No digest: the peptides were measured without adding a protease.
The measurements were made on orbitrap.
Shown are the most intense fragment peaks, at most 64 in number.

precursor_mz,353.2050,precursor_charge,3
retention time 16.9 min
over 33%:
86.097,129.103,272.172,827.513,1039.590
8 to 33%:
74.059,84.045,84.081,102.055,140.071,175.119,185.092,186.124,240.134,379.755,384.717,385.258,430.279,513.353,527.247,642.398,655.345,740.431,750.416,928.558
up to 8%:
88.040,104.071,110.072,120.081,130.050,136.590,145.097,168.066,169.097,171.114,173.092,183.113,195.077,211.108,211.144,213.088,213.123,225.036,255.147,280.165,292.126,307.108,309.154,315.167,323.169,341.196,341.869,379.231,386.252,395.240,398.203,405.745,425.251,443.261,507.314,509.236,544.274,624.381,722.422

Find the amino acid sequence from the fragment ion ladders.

The precursor appears at m/z 353.2050 with charge 3+; its neutral mass is 1056.593 Da.

y ladder, read from the C-terminal end, beginning with water plus a proton (19.018):
y1 175.119: +156.101 = R
y2 272.172: +97.053 = P
y3 385.258: +113.086 = L/I
y4 513.353: +128.095 = K
y5 642.398: +129.045 = E
y7 827.513: +185.115 = tentatively G + K, order unknown
y8 928.558: +101.045 = T
Going from the last y ion to the whole peptide (MH+): 129.04 = E

These singly charged ions give only part of the sequence: ET[185.115]EKLPR. Any L could be I.

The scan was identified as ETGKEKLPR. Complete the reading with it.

185.115 Da is GK, whose residues add up to 185.116.
The peptide's calculated mass is 1056.593 Da.

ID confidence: secure
Assigned peaks: 74.06 imm(T), 84.05 imm(E-18), 84.08 imm(K-17), 86.10 imm(L/I), 102.06 a1, 136.59 y2^2, 175.12 y1, 186.12 int(GK), 211.14 int(LP), 213.09 b2-18, 255.15 y2-17, 272.17 y2, 315.17 int(GKE), 384.72 b7-18^2, 385.26 y3, 398.20 b4-18, 405.75 y7-17^2, 443.26 int(GKEK), 513.35 y4, 527.25 b5-18, 624.38 y5-18, 642.40 y5, 655.35 b6-18, 827.51 y7, 928.56 y8